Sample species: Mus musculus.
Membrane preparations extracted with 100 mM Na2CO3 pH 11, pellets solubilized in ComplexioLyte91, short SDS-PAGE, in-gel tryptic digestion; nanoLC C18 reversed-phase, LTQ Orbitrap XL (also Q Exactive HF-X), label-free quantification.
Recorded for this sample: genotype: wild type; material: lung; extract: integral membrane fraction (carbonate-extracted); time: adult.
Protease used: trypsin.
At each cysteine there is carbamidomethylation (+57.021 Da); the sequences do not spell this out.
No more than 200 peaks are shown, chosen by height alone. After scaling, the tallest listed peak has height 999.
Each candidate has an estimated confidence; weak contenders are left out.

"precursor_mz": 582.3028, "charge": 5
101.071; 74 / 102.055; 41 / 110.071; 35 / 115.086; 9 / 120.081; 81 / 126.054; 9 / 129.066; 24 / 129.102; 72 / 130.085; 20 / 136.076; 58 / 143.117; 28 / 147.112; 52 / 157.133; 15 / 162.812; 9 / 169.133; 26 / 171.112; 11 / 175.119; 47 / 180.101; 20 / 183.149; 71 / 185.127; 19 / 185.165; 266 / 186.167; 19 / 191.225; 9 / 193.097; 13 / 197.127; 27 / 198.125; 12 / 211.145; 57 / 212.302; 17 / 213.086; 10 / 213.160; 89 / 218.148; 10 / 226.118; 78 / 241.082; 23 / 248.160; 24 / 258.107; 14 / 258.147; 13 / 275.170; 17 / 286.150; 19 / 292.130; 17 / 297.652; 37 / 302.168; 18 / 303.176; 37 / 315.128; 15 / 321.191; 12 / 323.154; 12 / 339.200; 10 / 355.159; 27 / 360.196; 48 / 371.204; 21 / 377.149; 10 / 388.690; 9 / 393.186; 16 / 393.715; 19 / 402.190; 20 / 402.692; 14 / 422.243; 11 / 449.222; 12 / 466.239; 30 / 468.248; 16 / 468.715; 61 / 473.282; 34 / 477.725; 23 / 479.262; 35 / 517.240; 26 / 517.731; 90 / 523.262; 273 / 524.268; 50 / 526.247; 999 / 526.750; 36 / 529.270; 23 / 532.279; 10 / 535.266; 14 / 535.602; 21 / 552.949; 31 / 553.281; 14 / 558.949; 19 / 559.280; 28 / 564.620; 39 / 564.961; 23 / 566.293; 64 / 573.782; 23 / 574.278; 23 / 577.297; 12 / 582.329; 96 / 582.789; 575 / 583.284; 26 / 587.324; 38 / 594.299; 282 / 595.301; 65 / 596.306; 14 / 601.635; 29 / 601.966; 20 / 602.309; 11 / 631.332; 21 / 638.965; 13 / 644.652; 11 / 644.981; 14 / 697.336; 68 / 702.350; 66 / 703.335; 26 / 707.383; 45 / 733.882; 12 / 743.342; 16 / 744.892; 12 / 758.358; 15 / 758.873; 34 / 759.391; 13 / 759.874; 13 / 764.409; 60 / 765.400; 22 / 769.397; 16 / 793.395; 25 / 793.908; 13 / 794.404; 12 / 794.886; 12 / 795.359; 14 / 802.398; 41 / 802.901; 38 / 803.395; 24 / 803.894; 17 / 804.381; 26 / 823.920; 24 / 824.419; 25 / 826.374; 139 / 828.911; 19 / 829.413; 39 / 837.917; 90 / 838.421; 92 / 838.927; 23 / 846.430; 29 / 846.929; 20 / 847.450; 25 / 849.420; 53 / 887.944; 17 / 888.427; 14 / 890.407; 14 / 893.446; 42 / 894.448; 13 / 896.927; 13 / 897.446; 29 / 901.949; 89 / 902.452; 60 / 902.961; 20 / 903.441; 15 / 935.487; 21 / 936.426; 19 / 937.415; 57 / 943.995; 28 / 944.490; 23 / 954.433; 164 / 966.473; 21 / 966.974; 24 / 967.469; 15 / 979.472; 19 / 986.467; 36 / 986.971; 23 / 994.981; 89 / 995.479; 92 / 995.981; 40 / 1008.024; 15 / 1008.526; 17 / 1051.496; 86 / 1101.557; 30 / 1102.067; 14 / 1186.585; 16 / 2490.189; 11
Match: VIPVHSSHSAPIRPSYSAQEGLAGYQR
Estimated confidence: 0.90
Competing matches: none
Mods: none; Chemical formula: C128H199N39O39; Monoisotopic mass: 2906.4787 Da; Precursor error: -0.4 ppm; Share of listed intensity explained: 23%; Bonds covered: 10 of 26; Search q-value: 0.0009; From protein: Tensin-1 (Tns1, E9Q0S6); Position in protein: 738-764; Order not fixed by the main ion series: V1-I2, P3-A18
What each peak is:
mz,ion
175.119,y1 +R
303.176,y2 +Q
466.239,y3 +Y
523.262,y4 +G
594.299,y5 +A
297.652,y5++
707.383,y6 +L
764.409,y7 +G
893.446,y8 +E
213.160,b2 +VI
943.995,b18++
1008.024,b19++ +Q
286.150,y2-NH3
935.487,b18-NH3++
185.165,a2
292.130,internal AGY
315.128,internal QEG
393.186,internal HSAP
101.071,imm. Q
102.055,imm. E
110.071,imm. H
136.076,imm. Y
186.167,a2 M+1
524.268,y4 M+1
595.301,y5 M+1
596.306,y5 M+2
894.448,y8 M+1
944.490,b18++ M+1
1008.526,b19++ M+1